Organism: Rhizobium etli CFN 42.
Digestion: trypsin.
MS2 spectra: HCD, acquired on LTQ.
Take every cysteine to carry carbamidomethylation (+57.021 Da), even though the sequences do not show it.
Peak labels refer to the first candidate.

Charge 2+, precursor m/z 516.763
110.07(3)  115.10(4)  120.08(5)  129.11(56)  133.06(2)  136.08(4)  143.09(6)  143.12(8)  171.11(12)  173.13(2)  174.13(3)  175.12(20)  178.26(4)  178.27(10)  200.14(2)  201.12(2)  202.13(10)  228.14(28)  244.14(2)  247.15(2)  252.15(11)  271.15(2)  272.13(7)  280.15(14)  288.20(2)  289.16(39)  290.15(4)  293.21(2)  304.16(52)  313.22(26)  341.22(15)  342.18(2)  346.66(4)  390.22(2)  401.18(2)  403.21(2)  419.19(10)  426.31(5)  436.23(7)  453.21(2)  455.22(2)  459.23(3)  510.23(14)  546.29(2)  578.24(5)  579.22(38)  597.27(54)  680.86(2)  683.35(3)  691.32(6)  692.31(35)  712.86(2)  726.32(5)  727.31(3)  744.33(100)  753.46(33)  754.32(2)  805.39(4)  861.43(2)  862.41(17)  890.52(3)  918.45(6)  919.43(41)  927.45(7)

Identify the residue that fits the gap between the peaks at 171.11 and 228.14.
Here the gap is 57.03, a match for glycine (G) with its residue mass of 57.02.

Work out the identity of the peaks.
175.12 y1 | 304.16 y2 | 419.19 y3 | 579.22 y4 | 692.31 y5 | 346.66 y5^2 | 805.39 y6 | 862.41 y7 | 919.43 y8 | 171.11 b2 | 228.14 b3 | 341.22 b4 | 401.18 y3-H2O | 143.12 a2 | 200.14 a3 | 313.22 a4

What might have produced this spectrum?
LGGLICN(deam)ER (99%)

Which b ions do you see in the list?
b2, b3 and b4.